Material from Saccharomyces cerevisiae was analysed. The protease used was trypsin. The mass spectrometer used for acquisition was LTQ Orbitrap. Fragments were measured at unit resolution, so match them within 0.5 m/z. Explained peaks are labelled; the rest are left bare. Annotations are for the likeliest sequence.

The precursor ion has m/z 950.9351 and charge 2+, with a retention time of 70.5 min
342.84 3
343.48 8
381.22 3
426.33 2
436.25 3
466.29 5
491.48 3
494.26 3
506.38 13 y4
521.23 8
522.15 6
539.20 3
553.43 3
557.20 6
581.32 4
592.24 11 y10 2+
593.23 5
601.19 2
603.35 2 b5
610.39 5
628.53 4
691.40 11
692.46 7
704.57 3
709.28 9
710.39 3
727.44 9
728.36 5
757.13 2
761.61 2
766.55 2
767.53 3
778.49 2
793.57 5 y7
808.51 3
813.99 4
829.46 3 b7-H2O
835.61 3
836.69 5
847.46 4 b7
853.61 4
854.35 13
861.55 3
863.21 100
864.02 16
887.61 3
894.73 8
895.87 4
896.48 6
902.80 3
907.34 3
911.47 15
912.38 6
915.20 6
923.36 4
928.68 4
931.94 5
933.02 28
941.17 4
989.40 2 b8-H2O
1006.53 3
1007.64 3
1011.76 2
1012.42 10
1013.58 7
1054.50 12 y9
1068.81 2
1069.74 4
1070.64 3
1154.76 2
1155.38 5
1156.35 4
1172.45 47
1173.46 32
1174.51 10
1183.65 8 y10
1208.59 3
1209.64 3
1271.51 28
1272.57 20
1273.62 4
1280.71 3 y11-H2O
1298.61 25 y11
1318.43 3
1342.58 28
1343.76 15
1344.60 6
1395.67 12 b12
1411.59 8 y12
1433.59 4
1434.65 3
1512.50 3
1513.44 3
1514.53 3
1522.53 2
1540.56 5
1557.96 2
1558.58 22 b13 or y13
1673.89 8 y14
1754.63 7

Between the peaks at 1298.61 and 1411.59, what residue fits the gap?
They sit 112.98 apart, and that matches leucine or isoleucine (L/I) (residue mass 113.08).

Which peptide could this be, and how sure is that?
VQDFLDEC[+57.0215]TTGEYPVK
Match confidence: confident

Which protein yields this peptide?
Calcium/calmodulin-dependent protein kinase I (CMK1, P27466), residues 244 to 259.

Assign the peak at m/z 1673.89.
m/z 1673.89 = y14; the last 14 residues (DFLDECTTGEYPVK), charge 1+.

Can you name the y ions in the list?
y4, y7, y9, y10, y11, y12 and y14.

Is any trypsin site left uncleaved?
Zero missed sites.